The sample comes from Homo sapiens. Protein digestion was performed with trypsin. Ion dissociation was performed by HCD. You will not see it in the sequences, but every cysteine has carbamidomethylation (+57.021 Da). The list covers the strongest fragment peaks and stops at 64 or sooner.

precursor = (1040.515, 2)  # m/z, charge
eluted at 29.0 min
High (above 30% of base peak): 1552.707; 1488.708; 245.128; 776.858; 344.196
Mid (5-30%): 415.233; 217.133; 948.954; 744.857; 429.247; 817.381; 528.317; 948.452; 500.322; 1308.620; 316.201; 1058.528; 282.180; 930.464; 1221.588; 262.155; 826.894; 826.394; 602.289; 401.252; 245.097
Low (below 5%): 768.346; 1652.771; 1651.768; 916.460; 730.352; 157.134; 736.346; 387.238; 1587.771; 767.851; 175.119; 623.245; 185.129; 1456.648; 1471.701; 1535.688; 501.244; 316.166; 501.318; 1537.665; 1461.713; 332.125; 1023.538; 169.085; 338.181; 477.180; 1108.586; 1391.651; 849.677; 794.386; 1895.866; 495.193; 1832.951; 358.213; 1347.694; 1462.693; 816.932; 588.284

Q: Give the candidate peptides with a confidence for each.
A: ALPFVPM[+15.9949]SYQLSQTYYR [firm, 99%]

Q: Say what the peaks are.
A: {"y12": 1552.707, "y12-CH4SO": 1488.708, "int PF": 245.128, "y12++": 776.858, "int PFV": 344.196, "int PF-CO": 217.133, "y15++ iso1": 948.954, "y12-CH4SO++": 744.857, "b4": 429.247, "y6": 817.381, "b5": 528.317, "y15++": 948.452, "a5": 500.322, "y10": 1308.620, "y8": 1058.528, "b3": 282.180, "y7": 930.464, "y9": 1221.588, "y13++ iso1": 826.894, "y13++": 826.394, "y4": 602.289, "a4": 401.252, "int PM[+15.9949]": 245.097, "y12-NH3++": 768.346, "y13 iso1": 1652.771, "y13": 1651.768, "y5": 730.352, "a2": 157.134, "y13-CH4SO": 1587.771, "y12-H2O++": 767.851, "y1": 175.119, "int PM[+15.9949]SYQ": 623.245, "b2": 185.129, "y12-NH3": 1535.688, "y3": 501.244, "b13-NH3": 1461.713, "int PM[+15.9949]S": 332.125, "y2": 338.181, "y11-CH4SO": 1391.651, "int PM[+15.9949]SY": 495.193, "int LPF": 358.213, "int PFVPM[+15.9949]": 588.284}

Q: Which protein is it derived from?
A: General transcription factor 3C polypeptide 1 (GTF3C1, Q12789), residues 1493 to 1509.